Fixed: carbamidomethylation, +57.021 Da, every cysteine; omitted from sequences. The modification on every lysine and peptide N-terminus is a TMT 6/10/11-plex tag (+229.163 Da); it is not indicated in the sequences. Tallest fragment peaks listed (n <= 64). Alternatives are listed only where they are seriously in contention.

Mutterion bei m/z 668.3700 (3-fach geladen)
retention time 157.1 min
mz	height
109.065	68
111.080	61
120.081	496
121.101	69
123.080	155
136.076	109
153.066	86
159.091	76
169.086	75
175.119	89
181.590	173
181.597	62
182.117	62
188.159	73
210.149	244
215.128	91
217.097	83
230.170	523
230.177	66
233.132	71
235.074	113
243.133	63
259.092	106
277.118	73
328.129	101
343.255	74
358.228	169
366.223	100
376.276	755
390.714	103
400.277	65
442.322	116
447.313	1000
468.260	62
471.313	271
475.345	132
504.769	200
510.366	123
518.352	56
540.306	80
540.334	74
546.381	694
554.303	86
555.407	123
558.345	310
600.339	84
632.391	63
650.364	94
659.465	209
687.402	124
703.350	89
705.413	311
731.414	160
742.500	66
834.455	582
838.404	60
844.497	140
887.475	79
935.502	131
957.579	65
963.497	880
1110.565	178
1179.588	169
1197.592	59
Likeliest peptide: QLSFEEFSM[Oxidation]LVAK
Estimated confidence: confident, 99%
Modified residues: oxidation on M9
Elemental formula: C86[13C]8H149N17[15N]2O26S
Theoretical neutral mass: 2002.0851 Da
Backbone bonds with an ion: 12 of 12
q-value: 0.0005
Marked peaks: 120.081 imm(F), 230.170 tag ion, 235.074 int(SM[Oxidation]), 259.092 int(EE), 277.118 int(FE), 358.228 b1, 376.276 y1, 447.313 y2, 471.313 b2, 540.334 b3-H2O, 546.381 y3, 558.345 b3, 659.465 y4, 687.402 b4-H2O, 705.413 b4, 742.500 y5-CH4SO, 834.455 b5, 935.502 a6, 963.497 b6, 1110.565 b7, 1179.588 b8-H2O, 1197.592 b8

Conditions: Organism of origin: Sus scrofa domesticus. Lung proteins extracted by boiling in SDS/NP-40 lysis buffer, BCA and in-gel quantitation, TMT 11-plex labelling, peptide fractionation, Orbitrap LC-MS with MS2, SPS-MS3 or RTS-MS3 acquisition. Digestion enzyme: trypsin. Run on Orbitrap Fusion Lumos, fragmented with HCD.